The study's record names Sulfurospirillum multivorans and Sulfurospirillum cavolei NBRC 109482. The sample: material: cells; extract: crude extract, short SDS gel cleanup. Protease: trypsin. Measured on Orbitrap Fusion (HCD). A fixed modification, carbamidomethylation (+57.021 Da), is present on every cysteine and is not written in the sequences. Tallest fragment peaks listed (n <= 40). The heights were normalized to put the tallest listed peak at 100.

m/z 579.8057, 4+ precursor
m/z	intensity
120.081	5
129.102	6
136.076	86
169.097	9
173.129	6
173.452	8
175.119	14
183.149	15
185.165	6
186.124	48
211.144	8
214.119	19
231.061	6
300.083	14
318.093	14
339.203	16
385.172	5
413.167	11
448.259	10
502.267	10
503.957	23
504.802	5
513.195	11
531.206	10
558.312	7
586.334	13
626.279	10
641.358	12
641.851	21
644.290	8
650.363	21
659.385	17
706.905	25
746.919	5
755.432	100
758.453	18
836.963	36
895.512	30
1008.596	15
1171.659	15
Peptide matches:
1. NVDDSIYPLQYLHVNELKR (near certain)
Calculated mass: 2315.1910 Da
Mass error: +1.2 ppm
Matched intensity: 92%
Backbone bonds with an ion: 12 of 18
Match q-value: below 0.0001
Protein match: Ribosomal RNA small subunit methyltransferase G (rsmG, A0AA86ALN8)
Residues: 42-60
Neutral mass: 2315.194 Da
Order not shown by the fragments: N1-V2, D3-S5, N15-K18
Peak identities: Imm-Y 136.076, y1 175.119, internal-PL-CO 183.149, a2 186.124, internal-PL 211.144, b2 214.119, internal-DD 231.061, internal-DDS-H2O 300.083, internal-DDS 318.093, internal-PLQ 339.203, y7++ 448.259, internal-YPLQ 502.267, y12+++ 503.957, y8++ 504.802, b5-H2O 513.195, b5 531.206, y13+++ 558.312, y9++ 586.334, b6-H2O 626.279, y10-H2O++ 641.358, y10-NH3++ 641.851, b6 644.290, y10++ 650.363, y5 659.385, y11++ 706.905, y12-NH3++ 746.919, y12++ 755.432, y6 758.453, y13++ 836.963, y7 895.512, y8 1008.596, y9 1171.659